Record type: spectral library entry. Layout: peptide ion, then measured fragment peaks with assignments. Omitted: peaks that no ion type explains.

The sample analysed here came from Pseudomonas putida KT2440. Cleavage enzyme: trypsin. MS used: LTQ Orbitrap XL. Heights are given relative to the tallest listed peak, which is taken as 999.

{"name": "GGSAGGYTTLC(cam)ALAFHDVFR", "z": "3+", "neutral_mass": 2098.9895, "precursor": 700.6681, "data": {"175.1174": [171, "y1"], "184.0713": [858, "b3-H2O"], "202.0811": [336, "b3"], "255.1076": [330, "b4-H2O"], "536.2780": [80, "y4"], "618.2997": [160, "y10++"], "673.3428": [295, "y5"], "674.8427": [154, "y11++"], "725.3707": [82, "y12++"], "775.8960": [315, "y13++"], "820.4029": [515, "y6"], "891.4441": [999, "y7"], "914.4414": [330, "y16++"], "1004.5302": [358, "y8"], "1075.5677": [389, "y9"], "1235.6023": [803, "y10"], "1348.6947": [171, "y11"]}}
Confidence in the match: 0.99